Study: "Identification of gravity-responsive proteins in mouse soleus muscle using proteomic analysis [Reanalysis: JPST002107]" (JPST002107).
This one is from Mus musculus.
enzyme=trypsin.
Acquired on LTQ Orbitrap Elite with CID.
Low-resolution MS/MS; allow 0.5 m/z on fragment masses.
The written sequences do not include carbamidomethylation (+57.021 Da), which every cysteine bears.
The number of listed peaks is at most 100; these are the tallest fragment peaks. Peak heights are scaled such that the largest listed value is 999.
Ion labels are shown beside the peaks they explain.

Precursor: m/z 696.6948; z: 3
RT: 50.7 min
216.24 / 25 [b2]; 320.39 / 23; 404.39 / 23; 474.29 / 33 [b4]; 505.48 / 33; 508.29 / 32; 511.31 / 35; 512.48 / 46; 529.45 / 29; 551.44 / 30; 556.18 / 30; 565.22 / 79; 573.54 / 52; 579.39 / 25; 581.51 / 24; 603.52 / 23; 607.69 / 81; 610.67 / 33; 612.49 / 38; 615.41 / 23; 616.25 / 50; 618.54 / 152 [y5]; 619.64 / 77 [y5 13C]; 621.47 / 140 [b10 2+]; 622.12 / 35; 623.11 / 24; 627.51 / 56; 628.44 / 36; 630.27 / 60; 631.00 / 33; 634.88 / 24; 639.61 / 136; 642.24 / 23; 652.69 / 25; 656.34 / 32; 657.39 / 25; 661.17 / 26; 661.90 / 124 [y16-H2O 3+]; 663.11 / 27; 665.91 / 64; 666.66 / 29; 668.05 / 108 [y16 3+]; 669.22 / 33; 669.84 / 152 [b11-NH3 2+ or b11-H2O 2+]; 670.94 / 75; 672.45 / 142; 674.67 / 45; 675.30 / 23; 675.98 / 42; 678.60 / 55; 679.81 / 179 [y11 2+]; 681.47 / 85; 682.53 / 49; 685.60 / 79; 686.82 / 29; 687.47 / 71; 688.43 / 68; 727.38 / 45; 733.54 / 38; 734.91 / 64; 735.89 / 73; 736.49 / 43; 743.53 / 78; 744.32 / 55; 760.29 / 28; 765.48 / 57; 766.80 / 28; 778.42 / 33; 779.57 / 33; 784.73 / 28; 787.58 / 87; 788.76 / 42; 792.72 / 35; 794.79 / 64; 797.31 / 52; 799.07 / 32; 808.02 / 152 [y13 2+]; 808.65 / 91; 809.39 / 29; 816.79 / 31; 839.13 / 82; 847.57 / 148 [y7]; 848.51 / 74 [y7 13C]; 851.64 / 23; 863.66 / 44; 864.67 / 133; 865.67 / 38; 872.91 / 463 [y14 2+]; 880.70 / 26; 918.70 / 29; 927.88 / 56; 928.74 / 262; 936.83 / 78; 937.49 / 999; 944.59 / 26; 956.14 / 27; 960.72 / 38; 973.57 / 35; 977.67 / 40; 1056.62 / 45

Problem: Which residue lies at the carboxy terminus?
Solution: R = arginine.

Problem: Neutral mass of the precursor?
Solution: A neutral mass of 2087.063 Da follows from (m/z − 1.00728) × 3.

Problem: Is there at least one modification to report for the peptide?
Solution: No modification to report.

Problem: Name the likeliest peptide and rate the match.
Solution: SKEEEQQRLINDLTTQR [secure, 99%]

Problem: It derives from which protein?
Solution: Myosin-2 (Myh2, G3UW82), residues 1268 to 1284.

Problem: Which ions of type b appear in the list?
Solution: b2, b4 and b10.

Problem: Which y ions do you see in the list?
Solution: y5, y7, y11, y13, y14 and y16.